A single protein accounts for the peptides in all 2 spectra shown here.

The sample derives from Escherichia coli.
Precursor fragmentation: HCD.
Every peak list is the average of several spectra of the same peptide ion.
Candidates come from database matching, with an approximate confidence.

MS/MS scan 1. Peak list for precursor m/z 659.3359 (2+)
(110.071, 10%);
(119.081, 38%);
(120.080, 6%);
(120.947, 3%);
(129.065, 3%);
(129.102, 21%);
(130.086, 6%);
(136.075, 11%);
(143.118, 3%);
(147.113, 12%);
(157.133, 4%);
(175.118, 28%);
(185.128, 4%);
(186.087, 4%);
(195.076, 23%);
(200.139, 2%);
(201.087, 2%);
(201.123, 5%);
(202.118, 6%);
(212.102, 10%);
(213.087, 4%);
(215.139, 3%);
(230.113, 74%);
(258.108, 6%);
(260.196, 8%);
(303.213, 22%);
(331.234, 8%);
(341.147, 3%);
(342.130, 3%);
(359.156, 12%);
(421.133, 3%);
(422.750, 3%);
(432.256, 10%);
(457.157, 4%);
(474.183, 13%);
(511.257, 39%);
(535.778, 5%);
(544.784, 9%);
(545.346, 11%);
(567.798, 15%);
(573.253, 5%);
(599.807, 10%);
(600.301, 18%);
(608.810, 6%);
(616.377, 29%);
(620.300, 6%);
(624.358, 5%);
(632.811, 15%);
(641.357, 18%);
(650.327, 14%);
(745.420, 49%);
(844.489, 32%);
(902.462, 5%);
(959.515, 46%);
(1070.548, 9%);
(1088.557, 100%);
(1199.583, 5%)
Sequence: TQEDVEALEKR, very strong
Fragment annotation: y1 = 175.118, y2 = 303.213, y3 = 432.256, y4 = 545.346, y5 = 616.377, y6 = 745.420, y7 = 844.489, y7^2 = 422.750, y8 = 959.515, y9 = 1088.557, y9^2 = 544.784, y10^2 = 608.810, b2 = 230.113, b3 = 359.156, b4 = 474.183, b5 = 573.253, y9-H2O = 1070.548, y9-H2O^2 = 535.778, y10-NH3 = 1199.583, y10-H2O^2 = 599.807, y10-NH3^2 = 600.301, b2-H2O = 212.102, b2-NH3 = 213.087, b3-H2O = 341.147, b3-NH3 = 342.130, b4-NH3 = 457.157, a2 = 202.118, p-H2O^2 = 650.327, internal-AL-CO = 157.133, internal-AL = 185.128, internal-EA = 201.087, internal-QE = 258.108

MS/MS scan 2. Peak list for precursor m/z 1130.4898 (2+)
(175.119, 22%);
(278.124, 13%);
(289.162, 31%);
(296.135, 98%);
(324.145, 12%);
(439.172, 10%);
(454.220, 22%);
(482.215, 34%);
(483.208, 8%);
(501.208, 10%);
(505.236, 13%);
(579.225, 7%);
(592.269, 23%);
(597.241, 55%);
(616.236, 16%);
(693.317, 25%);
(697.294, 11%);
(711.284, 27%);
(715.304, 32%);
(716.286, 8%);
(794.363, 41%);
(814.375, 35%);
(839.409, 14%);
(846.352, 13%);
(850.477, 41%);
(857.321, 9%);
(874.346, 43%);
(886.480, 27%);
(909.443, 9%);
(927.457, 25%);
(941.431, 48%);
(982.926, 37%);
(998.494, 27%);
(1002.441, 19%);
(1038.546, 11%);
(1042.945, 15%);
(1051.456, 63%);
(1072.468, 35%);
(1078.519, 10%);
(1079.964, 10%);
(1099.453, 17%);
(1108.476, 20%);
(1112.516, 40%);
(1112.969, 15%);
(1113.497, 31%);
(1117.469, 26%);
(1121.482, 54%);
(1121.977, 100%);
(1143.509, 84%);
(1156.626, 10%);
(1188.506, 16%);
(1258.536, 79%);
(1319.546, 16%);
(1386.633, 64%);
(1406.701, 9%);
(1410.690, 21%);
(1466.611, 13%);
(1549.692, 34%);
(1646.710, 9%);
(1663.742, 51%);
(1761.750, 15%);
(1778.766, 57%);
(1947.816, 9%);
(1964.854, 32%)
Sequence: TGHWDNYKDAMFTTSSENR, very strong
Fragment annotation: y1 = 175.119, y2 = 289.162, y4 = 505.236, y5 = 592.269, y6 = 693.317, y7 = 794.363, y8 = 941.431, y9 = 1072.468, y10 = 1143.509, y11 = 1258.536, y12 = 1386.633, y13 = 1549.692, y14 = 1663.742, y15 = 1778.766, y16 = 1964.854, y16^2 = 982.926, y17^2 = 1051.456, y18^2 = 1079.964, b3 = 296.135, b4 = 482.215, b5 = 597.241, b6 = 711.284, b7 = 874.346, b8 = 1002.441, b9 = 1117.469, b10 = 1188.506, b11 = 1319.546, b12 = 1466.611, y14-NH3 = 1646.710, y15-NH3 = 1761.750, y16-NH3 = 1947.816, y17-NH3^2 = 1042.945, b3-H2O = 278.124, b5-H2O = 579.225, b7-NH3 = 857.321, b9-H2O = 1099.453, a4 = 454.220, a7 = 846.352, p-H2O^2 = 1121.482, p-NH3^2 = 1121.977, internal-HW = 324.145, internal-HWD = 439.172

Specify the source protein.
Threonine--tRNA ligase (thrS, P0A8M3).

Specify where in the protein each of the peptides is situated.
TQEDVEALEKR (113-123), TGHWDNYKDAMFTTSSENR (307-325).

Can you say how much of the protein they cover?
Sequence coverage: 30/642 residues, 5%.